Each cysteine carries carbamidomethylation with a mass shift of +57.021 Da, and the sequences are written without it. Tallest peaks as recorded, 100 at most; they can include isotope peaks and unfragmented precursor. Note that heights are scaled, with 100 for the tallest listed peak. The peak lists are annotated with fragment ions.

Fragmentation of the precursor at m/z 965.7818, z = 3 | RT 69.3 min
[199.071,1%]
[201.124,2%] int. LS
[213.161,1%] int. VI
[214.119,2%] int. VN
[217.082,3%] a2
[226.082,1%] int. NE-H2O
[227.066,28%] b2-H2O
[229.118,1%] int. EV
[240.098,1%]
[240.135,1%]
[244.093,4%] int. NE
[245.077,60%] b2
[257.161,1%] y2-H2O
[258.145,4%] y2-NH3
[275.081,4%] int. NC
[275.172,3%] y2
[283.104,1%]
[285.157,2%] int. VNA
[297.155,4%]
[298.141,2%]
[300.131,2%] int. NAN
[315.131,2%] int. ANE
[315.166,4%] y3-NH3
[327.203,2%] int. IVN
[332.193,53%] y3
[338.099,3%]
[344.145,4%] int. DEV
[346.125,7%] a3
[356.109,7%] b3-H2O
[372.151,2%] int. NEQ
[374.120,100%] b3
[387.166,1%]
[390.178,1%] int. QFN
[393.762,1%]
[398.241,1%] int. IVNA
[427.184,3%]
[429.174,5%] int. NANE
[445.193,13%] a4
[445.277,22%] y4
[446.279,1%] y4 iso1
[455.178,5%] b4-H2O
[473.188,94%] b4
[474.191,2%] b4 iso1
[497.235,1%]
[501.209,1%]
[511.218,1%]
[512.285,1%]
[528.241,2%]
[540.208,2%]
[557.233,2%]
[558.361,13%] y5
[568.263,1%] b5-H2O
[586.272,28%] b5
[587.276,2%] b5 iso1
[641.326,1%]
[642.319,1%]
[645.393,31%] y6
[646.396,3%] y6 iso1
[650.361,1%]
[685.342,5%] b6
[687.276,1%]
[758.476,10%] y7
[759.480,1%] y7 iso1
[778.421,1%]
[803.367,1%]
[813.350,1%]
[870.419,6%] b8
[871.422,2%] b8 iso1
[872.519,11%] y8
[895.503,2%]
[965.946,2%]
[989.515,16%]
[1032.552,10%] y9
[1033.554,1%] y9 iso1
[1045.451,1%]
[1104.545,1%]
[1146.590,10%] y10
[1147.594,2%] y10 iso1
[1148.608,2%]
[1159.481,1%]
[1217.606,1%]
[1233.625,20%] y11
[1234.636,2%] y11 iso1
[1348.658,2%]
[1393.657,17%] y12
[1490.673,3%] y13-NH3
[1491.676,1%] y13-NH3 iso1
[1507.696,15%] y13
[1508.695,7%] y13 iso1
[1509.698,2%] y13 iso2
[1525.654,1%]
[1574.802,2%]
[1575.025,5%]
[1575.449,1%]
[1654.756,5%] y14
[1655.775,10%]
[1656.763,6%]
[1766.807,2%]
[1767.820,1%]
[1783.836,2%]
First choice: [+42.0106]-SDEVIVNANEQFNCSNCNLSLIGQK [near certain]
Molecular formula: C119H191N35O45S2
Precursor error: +2.1 ppm
Share of listed intensity explained: 87%
Bond coverage: 19 of 24
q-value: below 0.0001
From protein: Putative four and A half lim domains (A0A3Q0KNU4)
Residues: 2-26
Species: Schistosoma mansoni
Measured neutral mass: 2894.324 Da

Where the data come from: The sample is from Schistosoma mansoni. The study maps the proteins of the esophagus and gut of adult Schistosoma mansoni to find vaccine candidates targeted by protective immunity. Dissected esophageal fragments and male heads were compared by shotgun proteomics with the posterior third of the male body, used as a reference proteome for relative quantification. Sample conditions: material: esophageal fragment; time: adult, 45 days after mouse infection. Protease: trypsin.